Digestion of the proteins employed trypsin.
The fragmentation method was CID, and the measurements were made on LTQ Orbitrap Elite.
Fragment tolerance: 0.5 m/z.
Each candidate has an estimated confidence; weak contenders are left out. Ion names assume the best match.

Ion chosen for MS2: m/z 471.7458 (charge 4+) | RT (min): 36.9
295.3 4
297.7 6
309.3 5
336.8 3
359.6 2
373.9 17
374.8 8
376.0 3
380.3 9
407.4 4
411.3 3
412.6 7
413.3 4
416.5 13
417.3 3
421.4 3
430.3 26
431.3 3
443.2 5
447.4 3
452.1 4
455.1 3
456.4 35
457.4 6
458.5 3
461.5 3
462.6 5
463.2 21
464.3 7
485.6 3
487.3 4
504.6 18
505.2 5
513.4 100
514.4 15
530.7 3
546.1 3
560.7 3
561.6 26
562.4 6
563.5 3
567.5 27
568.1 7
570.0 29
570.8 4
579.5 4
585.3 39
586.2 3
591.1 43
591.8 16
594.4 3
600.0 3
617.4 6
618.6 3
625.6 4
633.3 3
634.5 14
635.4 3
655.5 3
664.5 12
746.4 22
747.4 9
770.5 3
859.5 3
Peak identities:
  594.4 y4
  456.4 y7 2+ +STE
  513.4 y8 2+ +N
  570.0 y9 2+ +L
  380.3 y9 3+
  634.5 y10 2+ +E
  567.5 y13 3+ +RFE
  591.1 y14 3+ +A
  617.4 b5
  746.4 b6 +E
  373.9 b6 2+
  859.5 b7 +L
  430.3 b7 2+
  618.6 b5 isotope
  747.4 b6 isotope
Peptide call: LARFEELNSTEYQKR - almost certain
Modified residues: none
Chemical formula: C82H130N24O27
Theoretical neutral mass: 1882.9537 Da
Error: +0.2 ppm
Intensity explained: 52%
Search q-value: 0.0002
Order taken from the database: R3-E5, S9-E11, Y12-R15